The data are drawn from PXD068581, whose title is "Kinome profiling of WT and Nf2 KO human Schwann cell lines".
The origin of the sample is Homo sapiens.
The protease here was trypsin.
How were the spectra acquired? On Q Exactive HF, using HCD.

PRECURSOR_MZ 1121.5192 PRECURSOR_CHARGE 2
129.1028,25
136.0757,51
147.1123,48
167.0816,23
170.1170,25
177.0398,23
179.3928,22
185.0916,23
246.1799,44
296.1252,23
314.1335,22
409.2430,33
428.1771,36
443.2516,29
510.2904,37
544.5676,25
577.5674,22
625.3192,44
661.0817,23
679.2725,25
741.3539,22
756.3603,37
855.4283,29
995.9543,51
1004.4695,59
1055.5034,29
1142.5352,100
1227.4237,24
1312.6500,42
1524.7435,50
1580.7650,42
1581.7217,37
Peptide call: YAPSENGPNGISAEVMDTYVK (near certain)
Mods: none
Chemical formula: C97H148N24O35S
Theoretical neutral mass: 2241.0260 Da
Error: -0.9 ppm
Explained intensity: 71%
Bonds covered: 12 of 20
Source protein: Phosphatidylinositol 3-kinase catalytic subunit type 3 (PIK3C3, Q8NEB9)
Location: 707-727
Residues whose order the peaks leave open: Y1-A2, P3-N6, G7-N9, G10-I11, A13-E14
Annotation: 147.1123 y1; 246.1799 y2; 409.2430 y3; 510.2904 y4; 625.3192 y5; 756.3603 y6; 855.4283 y7; 1055.5034 y9; 1142.5352 y10; 1312.6500 y12; 1580.7650 y15; 1004.4695 y19^2; 129.1028 y1-18; 995.9543 y19-17^2; 167.0816 int. PS-18; 185.0916 int. PS; 296.1252 int. PSE-18; 314.1335 int. PSE; 428.1771 int. PSEN; 136.0757 imm. Y